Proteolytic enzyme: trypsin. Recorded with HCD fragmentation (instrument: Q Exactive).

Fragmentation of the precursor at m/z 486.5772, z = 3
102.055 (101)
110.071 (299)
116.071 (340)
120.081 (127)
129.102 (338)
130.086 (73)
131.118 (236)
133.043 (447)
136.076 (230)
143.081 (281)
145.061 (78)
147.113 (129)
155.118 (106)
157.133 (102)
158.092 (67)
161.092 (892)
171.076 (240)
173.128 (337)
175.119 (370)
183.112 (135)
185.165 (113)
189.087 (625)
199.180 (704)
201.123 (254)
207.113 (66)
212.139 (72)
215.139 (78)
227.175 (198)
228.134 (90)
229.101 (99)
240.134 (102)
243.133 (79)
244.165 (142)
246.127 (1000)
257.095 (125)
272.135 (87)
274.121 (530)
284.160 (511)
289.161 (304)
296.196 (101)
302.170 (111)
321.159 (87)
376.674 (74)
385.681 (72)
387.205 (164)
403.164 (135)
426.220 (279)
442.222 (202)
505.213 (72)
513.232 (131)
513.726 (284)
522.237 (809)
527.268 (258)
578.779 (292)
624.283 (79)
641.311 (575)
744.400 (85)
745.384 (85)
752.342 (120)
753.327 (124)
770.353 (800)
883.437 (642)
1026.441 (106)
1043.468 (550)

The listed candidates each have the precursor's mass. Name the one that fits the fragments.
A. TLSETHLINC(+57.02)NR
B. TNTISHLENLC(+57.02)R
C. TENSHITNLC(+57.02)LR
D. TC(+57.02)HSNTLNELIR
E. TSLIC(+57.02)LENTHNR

TSLIC(+57.02)LENTHNR, choice E.

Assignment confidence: firm
Fragment ions: 246.127 = int. IC(+57.02)-CO | 161.092 = a2+ | 522.237 = y8++ | 770.353 = y6+ | 199.180 = int. LI-CO | 883.437 = y7+ | 189.087 = b2+ | 641.311 = y5+ | 1043.468 = y8+ | 274.121 = int. IC(+57.02) | 284.160 = b3-H2O+ | 133.043 = C(cam) immonium | 175.119 = y1+ | 173.128 = int. SL-CO | 289.161 = y2+ | 110.071 = H immonium | 578.779 = y9++ | 513.726 = y8-NH3++ | 426.220 = y3+ | 527.268 = y4+ | 201.123 = int. SL | 171.076 = b2-H2O+ | 442.222 = y7++ | 227.175 = int. LI | 387.205 = int. LIC(+57.02) | 183.112 = int. SL-H2O | 403.164 = int. C(+57.02)LE | 513.232 = y8-H2O++ | 753.327 = y6-NH3+ | 752.342 = y6-H2O+ | 302.170 = b3+ | 1026.441 = y8-NH3+ | 102.055 = E immonium | 321.159 = y5++ | 272.135 = y2-NH3+ | 243.133 = int. LE | 624.283 = y5-NH3+ | 215.139 = int. LE-CO | 376.674 = y6-H2O++ | 385.681 = y6++ | 158.092 = y1-NH3+